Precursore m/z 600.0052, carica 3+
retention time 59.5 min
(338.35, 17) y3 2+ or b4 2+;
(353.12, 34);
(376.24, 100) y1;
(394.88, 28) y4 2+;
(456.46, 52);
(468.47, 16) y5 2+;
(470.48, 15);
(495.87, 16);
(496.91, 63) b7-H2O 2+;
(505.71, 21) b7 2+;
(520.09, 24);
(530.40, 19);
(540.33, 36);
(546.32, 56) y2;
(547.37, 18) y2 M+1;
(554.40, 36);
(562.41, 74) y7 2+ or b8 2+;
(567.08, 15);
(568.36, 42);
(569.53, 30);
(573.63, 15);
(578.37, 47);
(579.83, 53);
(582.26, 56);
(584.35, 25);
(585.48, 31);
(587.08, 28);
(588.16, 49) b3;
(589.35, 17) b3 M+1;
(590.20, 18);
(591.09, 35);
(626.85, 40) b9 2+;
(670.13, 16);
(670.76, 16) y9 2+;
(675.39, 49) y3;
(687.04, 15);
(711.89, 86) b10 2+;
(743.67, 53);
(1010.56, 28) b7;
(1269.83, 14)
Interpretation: (tmt)-QTESTSFLEK(ac)K(tmt), 0.99
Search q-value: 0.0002
Precursor neutral mass: 1796.994 Da

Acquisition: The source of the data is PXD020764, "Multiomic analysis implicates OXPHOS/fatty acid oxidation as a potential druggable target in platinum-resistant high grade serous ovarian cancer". The sample was sourced from Homo sapiens. Proteins were proteolysed with trypsin. The peptide ions were fragmented by CID; the mass spectrometer was Orbitrap Fusion. Fragment masses are of low resolution, good to about 0.5 m/z.